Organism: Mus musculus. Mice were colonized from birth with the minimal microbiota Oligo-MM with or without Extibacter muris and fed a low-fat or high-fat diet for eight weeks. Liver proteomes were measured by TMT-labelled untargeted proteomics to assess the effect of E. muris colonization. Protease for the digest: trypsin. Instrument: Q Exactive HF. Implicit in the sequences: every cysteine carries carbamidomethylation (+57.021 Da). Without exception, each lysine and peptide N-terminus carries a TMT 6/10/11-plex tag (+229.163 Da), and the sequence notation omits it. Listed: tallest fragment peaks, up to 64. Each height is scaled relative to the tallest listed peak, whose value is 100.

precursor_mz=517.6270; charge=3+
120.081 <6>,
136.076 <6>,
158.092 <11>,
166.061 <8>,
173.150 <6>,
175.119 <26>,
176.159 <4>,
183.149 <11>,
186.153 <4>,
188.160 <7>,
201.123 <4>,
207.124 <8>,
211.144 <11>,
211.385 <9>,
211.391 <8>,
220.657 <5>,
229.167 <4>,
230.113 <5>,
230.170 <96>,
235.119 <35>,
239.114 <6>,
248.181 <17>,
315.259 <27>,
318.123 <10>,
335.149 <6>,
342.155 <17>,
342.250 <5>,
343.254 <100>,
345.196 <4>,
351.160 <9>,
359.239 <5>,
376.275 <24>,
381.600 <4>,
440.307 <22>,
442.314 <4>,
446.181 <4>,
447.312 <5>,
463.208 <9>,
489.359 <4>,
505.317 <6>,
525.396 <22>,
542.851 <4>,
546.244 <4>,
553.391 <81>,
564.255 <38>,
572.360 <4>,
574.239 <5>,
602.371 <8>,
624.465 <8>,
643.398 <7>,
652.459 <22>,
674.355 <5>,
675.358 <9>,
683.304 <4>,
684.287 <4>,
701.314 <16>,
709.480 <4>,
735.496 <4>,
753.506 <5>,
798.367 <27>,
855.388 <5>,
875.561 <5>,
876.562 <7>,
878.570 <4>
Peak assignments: b1 at 343.254; whole tag at 230.170; b3 at 553.391; y4 at 564.255; int. PH at 235.119; y6 at 798.367; a1 at 315.259; y1 at 175.119; b2 at 440.307; a3 at 525.396; b4 at 652.459; y5-H2O 2+ at 342.155; y5 at 701.314; y1-NH3 at 158.092; int. PL-CO at 183.149; int. PL at 211.144; y2-NH3 at 318.123; y5 2+ at 351.160; y3 at 463.208; int. PH-CO at 207.124; a4 at 624.465; y2 at 335.149; int. HT at 239.114; b5 at 753.506; int. TQ at 230.113; y5-H2O at 683.304; y5-NH3 at 684.287; b5-H2O at 735.496; int. VT at 201.123; y4-H2O at 546.244; y3-NH3 at 446.181
Sequences that fit:
#1 LPLVTPHTQCR 0.99
Chemical formula: C65[13C]4H116N19[15N]O18S; Mass error: -0.6 ppm; Bond coverage: 10 of 10; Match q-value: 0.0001; Source protein: 26S proteasome regulatory subunit 4 (Psmc1, P62192); Stretches of unproven order: none